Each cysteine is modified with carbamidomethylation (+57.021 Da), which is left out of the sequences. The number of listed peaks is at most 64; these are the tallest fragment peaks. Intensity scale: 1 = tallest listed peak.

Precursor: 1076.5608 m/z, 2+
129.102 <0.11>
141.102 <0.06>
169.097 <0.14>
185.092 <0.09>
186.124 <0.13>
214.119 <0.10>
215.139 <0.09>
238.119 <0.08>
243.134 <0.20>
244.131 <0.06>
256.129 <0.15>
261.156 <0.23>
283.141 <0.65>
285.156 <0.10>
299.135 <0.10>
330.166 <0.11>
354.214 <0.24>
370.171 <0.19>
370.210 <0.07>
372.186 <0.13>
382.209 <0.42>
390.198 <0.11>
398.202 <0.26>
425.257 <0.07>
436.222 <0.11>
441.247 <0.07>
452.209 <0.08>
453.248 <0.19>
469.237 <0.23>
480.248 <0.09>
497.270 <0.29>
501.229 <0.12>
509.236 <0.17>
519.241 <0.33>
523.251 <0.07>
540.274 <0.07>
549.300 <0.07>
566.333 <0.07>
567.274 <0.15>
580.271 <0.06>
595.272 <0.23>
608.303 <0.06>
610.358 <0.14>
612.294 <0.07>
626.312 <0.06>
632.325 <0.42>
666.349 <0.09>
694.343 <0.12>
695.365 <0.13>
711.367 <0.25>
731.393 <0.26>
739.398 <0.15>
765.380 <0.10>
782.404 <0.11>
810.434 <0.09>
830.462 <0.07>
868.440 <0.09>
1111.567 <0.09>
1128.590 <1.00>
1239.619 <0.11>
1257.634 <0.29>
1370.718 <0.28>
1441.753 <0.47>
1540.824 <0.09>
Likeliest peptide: LESPANVALEPSNVVIEENK, probability 0.99
Mods: none | Calculated mass: 2151.1059 Da | Matched intensity: 80% | Bonds covered: 13 of 19 | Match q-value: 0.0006 | From protein: SFRICE_010681 (SFRICE_010681, A0A2H1WST3) | Position in protein: 1219-1238 | Species: Spodoptera frugiperda | Residues whose order the peaks leave open: L1-E2, P4-N6, P11-N13, N19-K20
Peaks accounted for: 261.16 [y2], 390.20 [y3], 519.24 [y4], 632.33 [y5], 731.39 [y6], 830.46 [y7], 1128.59 [y10], 1257.63 [y11], 1370.72 [y12], 1441.75 [y13], 1540.82 [y14], 243.13 [b2], 330.17 [b3], 612.29 [b6], 711.37 [b7], 782.40 [b8], 129.10 [y1-18], 244.13 [y2-17], 372.19 [y3-18], 501.23 [y4-18], 1111.57 [y10-17], 1239.62 [y11-18], 480.25 [b5-18], 595.27 [b6-17], 694.34 [b7-17], 765.38 [b8-17], 215.14 [a2], 141.10 [int(PA-28)], 169.10 [int(PA)], 185.09 [int(SP)], 186.12 [int(NV-28)], 214.12 [int(NV)], 238.12 [int(SPA-18)], 256.13 [int(SPA)], 283.14 [int(PAN)], 285.16 [int(ANV)], 299.14 [int(PSN)], 370.17 [int(SPAN)], 382.21 [int(PANV)], 398.20 [int(PSNV)], 453.25 [int(PANVA)], 497.27 [int(PSNVV)], 566.33 [int(PANVAL)], 610.36 [int(PSNVVI)]

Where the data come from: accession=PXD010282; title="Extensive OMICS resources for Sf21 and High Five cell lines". The study's record names Spodoptera frugiperda and Trichoplusia ni. Peptides were produced with trypsin as the protease. Peaks come from MaxQuant's processed lists, in which most multiply charged fragments are given as 1+.